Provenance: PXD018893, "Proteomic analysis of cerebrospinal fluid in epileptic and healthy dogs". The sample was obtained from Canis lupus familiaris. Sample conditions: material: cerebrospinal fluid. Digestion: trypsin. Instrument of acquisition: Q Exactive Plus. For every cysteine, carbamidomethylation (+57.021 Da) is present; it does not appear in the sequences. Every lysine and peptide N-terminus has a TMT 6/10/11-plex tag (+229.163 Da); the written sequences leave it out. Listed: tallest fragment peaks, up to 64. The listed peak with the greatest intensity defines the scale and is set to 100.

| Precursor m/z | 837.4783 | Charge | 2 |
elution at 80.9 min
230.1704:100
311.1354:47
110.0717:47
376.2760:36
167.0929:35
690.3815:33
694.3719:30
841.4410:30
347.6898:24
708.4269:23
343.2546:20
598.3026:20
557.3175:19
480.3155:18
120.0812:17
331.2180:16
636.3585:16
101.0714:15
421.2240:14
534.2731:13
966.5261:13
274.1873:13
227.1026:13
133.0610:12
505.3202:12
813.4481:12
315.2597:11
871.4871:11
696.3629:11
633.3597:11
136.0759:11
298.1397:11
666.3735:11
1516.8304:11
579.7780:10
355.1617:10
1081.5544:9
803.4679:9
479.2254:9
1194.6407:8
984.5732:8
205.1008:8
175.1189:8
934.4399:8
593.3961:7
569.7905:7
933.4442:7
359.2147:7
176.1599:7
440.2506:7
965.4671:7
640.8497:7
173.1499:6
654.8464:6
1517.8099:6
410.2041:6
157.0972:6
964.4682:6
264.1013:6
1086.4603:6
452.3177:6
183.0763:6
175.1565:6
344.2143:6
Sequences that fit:
- LHLDYIGPCK [0.99]
Modified residues: only the fixed ones
Error: +2.6 ppm
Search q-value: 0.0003
Taxon: Canis lupus
Observed mass: 1672.942 Da
Stretches of unproven order: P8-C9
Fragment annotation:
- imm. H, 110.0717
- imm. Y, 136.0759
- whole tag, 230.1704
- a1, 315.2597
- b1, 343.2546
- y1, 376.2760
- a2, 452.3177
- b2, 480.3155
- b3, 593.3961
- y3, 633.3597
- y4, 690.3815
- b4, 708.4269
- y5, 803.4679
- b5, 871.4871
- y6, 966.5261
- b6, 984.5732
- y7, 1081.5544
- y8, 1194.6407